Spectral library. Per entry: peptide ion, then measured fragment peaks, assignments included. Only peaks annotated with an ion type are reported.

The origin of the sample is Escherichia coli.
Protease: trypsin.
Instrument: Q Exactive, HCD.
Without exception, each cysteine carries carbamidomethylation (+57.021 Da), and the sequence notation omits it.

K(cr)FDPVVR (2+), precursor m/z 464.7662
120.081	5% imm. F
169.134	14% a1
175.119	19% y1
197.128	4% internal-PV
257.162	4% y2-NH3
274.188	3% y2
316.202	48% a2
344.197	4% b2
373.255	3% y3
453.282	5% y4-NH3
459.225	9% b3
470.309	100% y4
585.336	19% y5
732.405	16% y6
Estimated confidence: 0.99

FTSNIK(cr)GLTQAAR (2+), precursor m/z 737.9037
120.081	38% imm. F
158.093	2% y1-NH3
174.088	3% internal-SN-CO
175.119	18% y1
200.139	6% internal-NI-CO
202.082	17% internal-SN
221.129	20% a2
228.134	3% internal-NI
231.113	12% b2-H2O
246.157	6% y2
249.123	19% b2
254.150	2% internal-K(cr)G
303.129	6% internal-TSN
310.214	3% internal-IK(cr)
315.167	7% internal-SNI
317.193	12% y3
318.145	9% b3-H2O
367.235	3% internal-IK(cr)G
416.214	6% internal-TSNI
422.204	2% a4
432.187	9% b4-H2O
433.171	5% b4-NH3
445.251	10% y4
450.199	10% b4
456.766	5% y8(2+)
511.287	2% internal-SNIK(cr)
513.307	3% y9(2+)
535.288	7% a5
546.304	22% y5
563.282	7% b5
659.383	10% y6
699.377	3% y7-NH3
716.405	100% y7
895.500	3% y8-NH3
912.527	87% y8
1025.612	17% y9
1139.651	8% y10
1226.689	16% y11
Estimated confidence: 0.99

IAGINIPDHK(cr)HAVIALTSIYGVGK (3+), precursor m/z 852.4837
110.072	16% imm. H
129.102	26% y1-H2O
136.076	17% imm. Y
143.118	37% internal-GI-CO
147.113	14% y1
152.107	26% y3(2+)
157.134	51% a2
171.113	14% internal-GI
185.129	65% b2
186.124	11% y2-H2O
200.139	20% internal-IN-CO
204.135	56% y2
228.134	25% internal-IN
242.150	100% b3
285.155	43% internal-GIN
303.202	16% y3
327.239	55% a4
334.188	11% internal-HK(cr)
355.235	14% b4
356.193	34% internal-AGIN
360.224	58% y4
441.281	20% a5
452.251	32% b5-NH3
469.277	44% b5
523.288	53% y5
546.267	19% internal-PDHK(cr)
582.364	18% b6
632.843	23% b11(2+)
668.363	30% b12(2+)
717.898	46% b13(2+)
723.405	19% y7
754.361	26% internal-PDHK(cr)HA
774.433	19% b14(2+)
809.955	16% b15(2+)
824.453	29% y8
881.505	17% y16(2+)
937.531	21% y9
978.534	10% y18-H2O(2+)
987.546	76% y18(2+)
1008.574	38% y10
1044.082	12% y19(2+)
1101.109	16% y20(2+)
1121.657	25% y11
1220.738	16% y12
1291.766	14% y13
1428.816	17% y14
Estimated confidence: 0.99